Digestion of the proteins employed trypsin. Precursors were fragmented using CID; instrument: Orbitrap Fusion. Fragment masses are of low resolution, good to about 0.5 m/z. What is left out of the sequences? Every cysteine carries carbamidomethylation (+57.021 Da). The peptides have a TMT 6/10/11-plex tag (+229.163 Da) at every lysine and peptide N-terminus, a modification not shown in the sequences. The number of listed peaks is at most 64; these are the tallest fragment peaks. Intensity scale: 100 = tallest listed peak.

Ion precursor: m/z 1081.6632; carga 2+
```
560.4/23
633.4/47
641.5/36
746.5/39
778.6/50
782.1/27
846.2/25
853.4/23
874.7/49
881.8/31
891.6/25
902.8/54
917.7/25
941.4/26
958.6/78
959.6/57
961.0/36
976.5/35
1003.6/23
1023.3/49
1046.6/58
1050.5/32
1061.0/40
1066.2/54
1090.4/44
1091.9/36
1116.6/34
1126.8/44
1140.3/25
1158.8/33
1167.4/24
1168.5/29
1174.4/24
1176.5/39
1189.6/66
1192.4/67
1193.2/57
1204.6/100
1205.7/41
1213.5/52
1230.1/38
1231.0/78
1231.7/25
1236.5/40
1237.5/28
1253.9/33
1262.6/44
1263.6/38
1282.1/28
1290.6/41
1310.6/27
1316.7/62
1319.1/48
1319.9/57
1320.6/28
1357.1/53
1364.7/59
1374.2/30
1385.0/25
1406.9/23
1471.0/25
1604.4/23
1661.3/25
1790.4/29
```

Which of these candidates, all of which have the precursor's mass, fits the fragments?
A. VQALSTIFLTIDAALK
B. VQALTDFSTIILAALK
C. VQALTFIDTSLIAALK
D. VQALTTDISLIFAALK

D
The b and y ions that match come to 6 for A, 7 for B, 4 for C and 12 for D.

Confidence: high, 99%
Identified fragments: 560.4: y3 | 641.5: b4 | 778.6: y5 | 853.4: y14 2+ | 891.6: y6 | 917.7: y15 2+ | 958.6: b7 | 959.6: b7 isotope | 1091.9: y8 | 1158.8: b9 | 1204.6: y9 | 1205.7: y9 isotope | 1319.9: y10 | 1385.0: b11